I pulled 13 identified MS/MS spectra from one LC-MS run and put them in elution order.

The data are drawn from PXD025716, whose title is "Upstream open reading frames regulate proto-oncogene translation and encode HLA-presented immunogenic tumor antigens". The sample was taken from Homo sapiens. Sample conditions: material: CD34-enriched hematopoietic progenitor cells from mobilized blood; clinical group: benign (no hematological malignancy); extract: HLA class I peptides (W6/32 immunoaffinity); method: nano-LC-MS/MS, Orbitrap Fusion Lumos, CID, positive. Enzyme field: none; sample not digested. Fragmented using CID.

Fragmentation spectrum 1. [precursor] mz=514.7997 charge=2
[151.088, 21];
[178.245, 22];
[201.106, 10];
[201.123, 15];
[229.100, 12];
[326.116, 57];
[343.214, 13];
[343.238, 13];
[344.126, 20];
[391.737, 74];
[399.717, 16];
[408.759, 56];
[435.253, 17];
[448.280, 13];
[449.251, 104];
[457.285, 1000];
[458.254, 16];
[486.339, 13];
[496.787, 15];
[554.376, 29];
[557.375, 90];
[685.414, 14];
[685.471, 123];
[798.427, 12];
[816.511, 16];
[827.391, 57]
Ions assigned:
- 457.285: y8(2+)
- 685.471: y6
- 449.251: b8(2+)
- 557.375: y5
- 326.116: b3-H2O
- 408.759: y7(2+)
- 344.126: b3
- 399.717: b7(2+)
- 816.511: y7
- 486.339: y4
- 343.238: y6(2+)
- 229.100: internal-PM
- 798.427: b7
- 201.106: internal-PM-CO
Likeliest peptide: DPMKARVVL, probability 0.99
PTMs: none
Precursor mass error: +0.0 ppm
Explained intensity: 83%
Taxon: Homo sapiens

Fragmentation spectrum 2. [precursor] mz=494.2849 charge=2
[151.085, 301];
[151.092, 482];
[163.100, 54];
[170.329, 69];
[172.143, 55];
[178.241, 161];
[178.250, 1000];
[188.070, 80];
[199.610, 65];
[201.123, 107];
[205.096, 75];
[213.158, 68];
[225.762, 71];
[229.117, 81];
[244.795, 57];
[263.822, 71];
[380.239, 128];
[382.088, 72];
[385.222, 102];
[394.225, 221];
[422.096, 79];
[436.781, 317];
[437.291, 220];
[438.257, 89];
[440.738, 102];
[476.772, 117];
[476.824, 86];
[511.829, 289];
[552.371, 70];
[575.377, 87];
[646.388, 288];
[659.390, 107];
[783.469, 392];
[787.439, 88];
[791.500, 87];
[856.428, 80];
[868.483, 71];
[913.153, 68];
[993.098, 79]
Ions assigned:
- 783.469: b8
- 394.225: y7(2+)
- 201.123: b2
- 659.390: y6
- 787.439: y7
- 205.096: y1
Likeliest peptide: VTQGGKVIW, probability 0.90
PTMs: none
Precursor mass error: +0.3 ppm
Explained intensity: 16%
Taxon: Homo sapiens

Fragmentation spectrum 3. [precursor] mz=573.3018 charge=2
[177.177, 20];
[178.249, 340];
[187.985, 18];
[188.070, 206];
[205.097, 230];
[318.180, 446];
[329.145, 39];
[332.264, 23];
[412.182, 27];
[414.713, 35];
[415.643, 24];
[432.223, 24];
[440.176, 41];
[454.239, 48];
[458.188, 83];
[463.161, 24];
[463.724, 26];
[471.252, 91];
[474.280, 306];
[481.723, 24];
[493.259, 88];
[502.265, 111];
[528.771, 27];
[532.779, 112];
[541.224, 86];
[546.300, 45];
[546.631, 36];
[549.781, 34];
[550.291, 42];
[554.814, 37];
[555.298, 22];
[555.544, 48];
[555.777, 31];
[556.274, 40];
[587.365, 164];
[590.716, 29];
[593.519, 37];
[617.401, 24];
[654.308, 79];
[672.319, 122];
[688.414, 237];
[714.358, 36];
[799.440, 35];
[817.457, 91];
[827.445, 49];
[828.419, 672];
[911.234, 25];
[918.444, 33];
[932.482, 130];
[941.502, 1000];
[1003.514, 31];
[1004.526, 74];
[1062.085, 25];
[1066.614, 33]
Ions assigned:
- 941.502: b9
- 828.419: b8
- 318.180: y2
- 474.280: y3
- 688.414: y5
- 205.097: y1
- 587.365: y4
- 932.482: y7
- 672.319: b7
- 502.265: y8(2+)
- 471.252: b9(2+)
- 817.457: y6
- 493.259: y8-H2O(2+)
- 541.224: b6-H2O
- 458.188: b5
- 654.308: b7-H2O
- 440.176: b5-H2O
- 329.145: b4
- 799.440: y6-H2O
- 414.713: b8(2+)
- 1003.514: y8
- 528.771: y9-H2O(2+)
Likeliest peptide: AAADETLRLW, probability 0.99
PTMs: none
Precursor mass error: +1.2 ppm
Explained intensity: 72%
Taxon: Homo sapiens

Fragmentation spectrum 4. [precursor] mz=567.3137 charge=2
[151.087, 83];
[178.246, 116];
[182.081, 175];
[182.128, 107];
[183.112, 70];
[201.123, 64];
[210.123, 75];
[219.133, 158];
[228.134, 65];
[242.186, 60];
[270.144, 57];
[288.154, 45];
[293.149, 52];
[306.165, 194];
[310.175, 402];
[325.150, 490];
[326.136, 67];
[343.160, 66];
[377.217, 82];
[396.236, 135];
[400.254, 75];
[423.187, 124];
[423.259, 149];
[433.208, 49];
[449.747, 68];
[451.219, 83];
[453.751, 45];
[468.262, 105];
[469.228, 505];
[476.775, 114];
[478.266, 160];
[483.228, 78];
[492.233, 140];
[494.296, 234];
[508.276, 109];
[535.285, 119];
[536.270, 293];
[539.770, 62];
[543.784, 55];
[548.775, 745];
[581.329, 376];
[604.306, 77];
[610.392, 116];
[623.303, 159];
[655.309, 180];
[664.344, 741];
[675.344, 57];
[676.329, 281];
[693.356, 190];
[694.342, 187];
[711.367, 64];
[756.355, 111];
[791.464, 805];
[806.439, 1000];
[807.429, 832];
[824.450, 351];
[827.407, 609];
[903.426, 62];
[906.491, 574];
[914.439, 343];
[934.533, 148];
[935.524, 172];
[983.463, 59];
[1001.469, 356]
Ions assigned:
- 806.439: b8-H2O
- 807.429: b8-NH3
- 791.464: y7
- 906.491: y8
- 325.150: b3-H2O
- 310.175: y2
- 581.329: y5
- 824.450: b8
- 536.270: b5-NH3
- 494.296: y4
- 693.356: b7-H2O
- 694.342: b7-NH3
- 182.081: y1
- 935.524: b9-NH3
- 623.303: b6-NH3
- 423.259: y3
- 934.533: b9-H2O
- 396.236: y7(2+)
- 423.187: b4-NH3
- 535.285: b5-H2O
- 610.392: internal-PLSALK
- 476.775: b9(2+)
- 468.262: b9-NH3(2+)
- 210.123: b2-H2O
- 400.254: internal-SALK
- 183.112: internal-LS-H2O
- 326.136: b3-NH3
- 343.160: b3
- 228.134: b2
- 201.123: internal-LS
- 711.367: b7
- 242.186: internal-LK
- 293.149: y2-NH3
- 453.751: y8(2+)
Likeliest peptide: QVDPLSALKY, probability 0.99
PTMs: none
Precursor mass error: +0.0 ppm
Explained intensity: 58%
Taxon: Homo sapiens

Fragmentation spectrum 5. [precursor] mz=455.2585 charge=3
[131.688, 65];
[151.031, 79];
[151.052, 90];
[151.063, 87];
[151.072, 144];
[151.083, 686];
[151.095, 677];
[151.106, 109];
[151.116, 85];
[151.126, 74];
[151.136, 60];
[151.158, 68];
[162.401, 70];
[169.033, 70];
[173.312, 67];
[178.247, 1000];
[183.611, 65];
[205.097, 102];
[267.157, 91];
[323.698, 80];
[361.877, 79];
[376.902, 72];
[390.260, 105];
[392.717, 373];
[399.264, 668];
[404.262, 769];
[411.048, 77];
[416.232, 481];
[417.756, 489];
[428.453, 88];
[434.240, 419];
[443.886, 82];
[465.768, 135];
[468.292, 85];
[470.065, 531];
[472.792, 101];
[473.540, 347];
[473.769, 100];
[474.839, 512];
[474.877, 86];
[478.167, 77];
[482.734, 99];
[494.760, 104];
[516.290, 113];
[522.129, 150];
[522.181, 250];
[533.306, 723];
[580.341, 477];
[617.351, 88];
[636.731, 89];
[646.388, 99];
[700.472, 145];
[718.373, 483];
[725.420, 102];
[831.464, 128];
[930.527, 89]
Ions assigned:
- 533.306: y4
- 718.373: b6
- 416.232: b7(2+)
- 580.341: b10(2+)
- 434.240: y3
- 465.768: b8(2+)
- 831.464: b7
- 516.290: b9(2+)
- 205.097: y1
- 646.388: y5
- 267.157: y4(2+)
- 930.527: b8
- 323.698: y5(2+)
Likeliest peptide: KAFEELLVTKW, probability 0.98
PTMs: none
Precursor mass error: -0.8 ppm
Explained intensity: 27%
Taxon: Homo sapiens

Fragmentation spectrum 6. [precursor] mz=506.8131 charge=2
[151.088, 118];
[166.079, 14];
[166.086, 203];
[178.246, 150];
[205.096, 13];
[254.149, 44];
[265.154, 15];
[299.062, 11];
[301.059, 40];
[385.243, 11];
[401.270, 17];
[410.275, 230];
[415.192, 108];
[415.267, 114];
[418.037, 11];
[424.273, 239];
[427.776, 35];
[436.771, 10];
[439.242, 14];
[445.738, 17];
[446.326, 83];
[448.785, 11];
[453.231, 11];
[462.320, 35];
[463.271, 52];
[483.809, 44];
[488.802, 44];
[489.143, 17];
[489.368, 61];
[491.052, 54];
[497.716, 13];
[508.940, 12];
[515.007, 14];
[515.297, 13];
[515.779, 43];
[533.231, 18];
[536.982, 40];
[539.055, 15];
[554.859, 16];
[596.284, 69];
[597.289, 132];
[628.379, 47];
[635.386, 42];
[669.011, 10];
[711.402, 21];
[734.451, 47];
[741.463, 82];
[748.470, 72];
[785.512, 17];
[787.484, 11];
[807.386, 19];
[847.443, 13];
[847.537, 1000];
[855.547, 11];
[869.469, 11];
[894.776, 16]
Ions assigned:
- 847.537: b8
- 424.273: b8(2+)
- 166.086: y1
- 415.267: b8-H2O(2+)
- 741.463: y6
- 748.470: b7
- 628.379: y5
- 254.149: b3-H2O
- 635.386: b6
- 427.776: y7(2+)
- 265.154: y2
- 515.297: y4
- 385.243: b4
Likeliest peptide: GTIILHIVF, probability 0.99
PTMs: none
Precursor mass error: -0.1 ppm
Explained intensity: 53%
Taxon: Homo sapiens

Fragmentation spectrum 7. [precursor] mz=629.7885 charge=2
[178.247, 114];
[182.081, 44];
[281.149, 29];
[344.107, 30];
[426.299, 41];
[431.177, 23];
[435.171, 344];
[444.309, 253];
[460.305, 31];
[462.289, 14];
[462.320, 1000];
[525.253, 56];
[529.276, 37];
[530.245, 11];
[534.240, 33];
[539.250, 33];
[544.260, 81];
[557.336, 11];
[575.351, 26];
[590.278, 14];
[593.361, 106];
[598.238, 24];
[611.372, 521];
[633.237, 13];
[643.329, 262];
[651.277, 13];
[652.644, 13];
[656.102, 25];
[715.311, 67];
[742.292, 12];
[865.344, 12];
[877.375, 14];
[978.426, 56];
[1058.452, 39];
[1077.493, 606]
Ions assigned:
- 1077.493: b10
- 435.171: internal-AM[+15.9949]LC
- 544.260: b5
- 715.311: y6
- 978.426: b9
- 182.081: y1
- 281.149: y2
- 431.177: b4
Likeliest peptide: TAEEIAM[+15.9949]LCVY, probability 0.90
PTMs: oxidation on M7
Precursor mass error: +0.3 ppm
Explained intensity: 31%
Taxon: Homo sapiens

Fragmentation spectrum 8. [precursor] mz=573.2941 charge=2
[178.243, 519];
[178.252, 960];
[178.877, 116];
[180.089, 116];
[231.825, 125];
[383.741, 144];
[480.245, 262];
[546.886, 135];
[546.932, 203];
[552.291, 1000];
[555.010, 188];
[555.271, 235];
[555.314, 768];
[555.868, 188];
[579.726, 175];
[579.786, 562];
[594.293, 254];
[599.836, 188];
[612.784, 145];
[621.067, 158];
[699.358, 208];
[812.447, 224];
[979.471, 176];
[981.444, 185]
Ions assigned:
- 552.291: y4
- 480.245: y7(2+)
- 594.293: b5
- 812.447: y6
- 699.358: y5
Likeliest peptide: VSM[+15.9949]IFPLHW, probability 0.99
PTMs: oxidation on M3
Precursor mass error: -0.3 ppm
Explained intensity: 27%
Taxon: Homo sapiens

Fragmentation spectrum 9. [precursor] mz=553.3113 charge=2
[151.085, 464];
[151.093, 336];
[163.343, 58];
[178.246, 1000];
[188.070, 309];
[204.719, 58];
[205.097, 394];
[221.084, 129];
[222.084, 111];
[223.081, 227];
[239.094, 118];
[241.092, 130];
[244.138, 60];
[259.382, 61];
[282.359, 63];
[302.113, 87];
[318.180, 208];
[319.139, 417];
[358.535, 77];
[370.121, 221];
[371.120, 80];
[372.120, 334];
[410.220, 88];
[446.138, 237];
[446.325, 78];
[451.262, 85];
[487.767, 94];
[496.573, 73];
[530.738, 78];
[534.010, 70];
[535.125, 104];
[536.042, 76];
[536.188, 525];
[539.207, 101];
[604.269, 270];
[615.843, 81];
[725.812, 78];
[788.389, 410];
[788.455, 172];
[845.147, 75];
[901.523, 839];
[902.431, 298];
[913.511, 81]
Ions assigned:
- 901.523: b8
- 205.097: y1
- 318.180: b3
- 487.767: y8-H2O(2+)
- 451.262: b8(2+)
Likeliest peptide: LGFSRQVLW, probability 0.90
PTMs: none
Precursor mass error: +0.0 ppm
Explained intensity: 18%
Taxon: Homo sapiens

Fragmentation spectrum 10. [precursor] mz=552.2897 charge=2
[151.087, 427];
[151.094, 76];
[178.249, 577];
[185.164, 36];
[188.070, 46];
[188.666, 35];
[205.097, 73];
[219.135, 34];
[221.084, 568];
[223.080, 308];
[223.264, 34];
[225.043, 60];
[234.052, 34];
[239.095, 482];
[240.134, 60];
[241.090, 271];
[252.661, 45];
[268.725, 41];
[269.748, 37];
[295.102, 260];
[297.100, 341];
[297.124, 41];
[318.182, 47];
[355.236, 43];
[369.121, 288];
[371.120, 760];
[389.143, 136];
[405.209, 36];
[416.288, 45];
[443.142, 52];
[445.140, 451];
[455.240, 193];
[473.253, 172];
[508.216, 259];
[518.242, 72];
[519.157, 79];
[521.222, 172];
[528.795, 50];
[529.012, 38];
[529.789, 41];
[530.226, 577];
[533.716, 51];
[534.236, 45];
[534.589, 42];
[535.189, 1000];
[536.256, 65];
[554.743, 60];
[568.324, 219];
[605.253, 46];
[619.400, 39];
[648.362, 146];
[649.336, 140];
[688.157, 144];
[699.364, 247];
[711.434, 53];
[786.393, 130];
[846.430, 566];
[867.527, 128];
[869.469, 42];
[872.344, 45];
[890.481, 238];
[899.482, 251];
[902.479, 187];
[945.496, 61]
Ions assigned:
- 846.430: y6
- 899.482: b8
- 699.364: y5
- 568.324: y4
- 455.240: y3
- 473.253: y7(2+)
- 649.336: b6
- 786.393: b7
- 205.097: y1
- 518.242: b5-H2O
- 536.256: b5
- 945.496: y7
- 240.134: b3-H2O
- 318.182: y2
- 405.209: b4
Likeliest peptide: ASVFMLHIW, probability 0.99
PTMs: none
Precursor mass error: +1.3 ppm
Explained intensity: 21%
Taxon: Homo sapiens

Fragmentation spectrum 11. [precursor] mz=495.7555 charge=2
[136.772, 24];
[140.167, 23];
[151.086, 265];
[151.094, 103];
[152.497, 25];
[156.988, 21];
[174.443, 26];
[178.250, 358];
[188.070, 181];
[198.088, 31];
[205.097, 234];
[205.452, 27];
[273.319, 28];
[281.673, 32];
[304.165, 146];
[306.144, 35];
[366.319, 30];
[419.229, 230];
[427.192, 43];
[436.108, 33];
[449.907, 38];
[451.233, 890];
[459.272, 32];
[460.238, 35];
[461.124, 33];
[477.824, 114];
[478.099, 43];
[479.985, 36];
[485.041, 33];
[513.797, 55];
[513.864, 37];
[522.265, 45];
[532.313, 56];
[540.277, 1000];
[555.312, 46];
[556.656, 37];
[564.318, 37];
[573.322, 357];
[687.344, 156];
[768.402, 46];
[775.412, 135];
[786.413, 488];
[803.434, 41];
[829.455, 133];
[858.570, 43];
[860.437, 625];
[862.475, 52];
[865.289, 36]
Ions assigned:
- 540.277: b6
- 451.233: y3
- 786.413: b8
- 205.097: y1
- 687.344: b7
- 304.165: y2
- 775.412: y6
- 768.402: b8-H2O
- 522.265: b6-H2O
- 427.192: b5
- 564.318: y4
- 198.088: b3-H2O
Likeliest peptide: GSAPNLFVW, probability 0.99
PTMs: none
Precursor mass error: -0.6 ppm
Explained intensity: 49%
Taxon: Homo sapiens

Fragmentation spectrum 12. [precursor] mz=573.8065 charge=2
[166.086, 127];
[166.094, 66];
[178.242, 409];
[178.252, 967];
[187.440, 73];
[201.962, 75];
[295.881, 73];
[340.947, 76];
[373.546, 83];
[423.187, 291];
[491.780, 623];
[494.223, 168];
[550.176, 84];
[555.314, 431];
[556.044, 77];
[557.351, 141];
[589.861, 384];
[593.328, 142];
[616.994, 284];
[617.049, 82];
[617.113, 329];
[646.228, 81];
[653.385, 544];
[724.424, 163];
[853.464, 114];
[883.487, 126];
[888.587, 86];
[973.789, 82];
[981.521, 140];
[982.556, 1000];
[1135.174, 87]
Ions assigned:
- 653.385: b6
- 423.187: y3
- 494.223: y4
- 724.424: b7
- 981.521: b9
- 166.086: y1
- 853.464: b8
Likeliest peptide: LTLPDLAEQF, probability 0.90
PTMs: none
Precursor mass error: +1.4 ppm
Explained intensity: 21%
Taxon: Homo sapiens

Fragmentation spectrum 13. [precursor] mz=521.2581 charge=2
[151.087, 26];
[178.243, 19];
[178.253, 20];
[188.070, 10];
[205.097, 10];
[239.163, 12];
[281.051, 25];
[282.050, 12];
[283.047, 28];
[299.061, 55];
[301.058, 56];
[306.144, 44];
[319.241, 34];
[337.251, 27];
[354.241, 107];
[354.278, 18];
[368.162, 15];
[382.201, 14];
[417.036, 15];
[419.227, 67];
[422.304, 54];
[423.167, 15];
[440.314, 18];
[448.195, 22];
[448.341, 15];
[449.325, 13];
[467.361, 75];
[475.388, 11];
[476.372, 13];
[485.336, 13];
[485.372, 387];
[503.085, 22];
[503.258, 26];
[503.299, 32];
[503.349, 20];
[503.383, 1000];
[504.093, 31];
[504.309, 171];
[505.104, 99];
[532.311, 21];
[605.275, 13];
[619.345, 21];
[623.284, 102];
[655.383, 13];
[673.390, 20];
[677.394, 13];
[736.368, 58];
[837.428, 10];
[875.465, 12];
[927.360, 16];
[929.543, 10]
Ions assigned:
- 623.284: b6
- 419.227: y3
- 736.368: b7
- 306.144: y2
- 532.311: y4
- 619.345: y5
- 423.167: b4
- 605.275: b6-H2O
- 205.097: y1
Likeliest peptide: GSMFSLITW, probability 0.90
PTMs: none
Precursor mass error: +1.5 ppm
Explained intensity: 12%
Taxon: Homo sapiens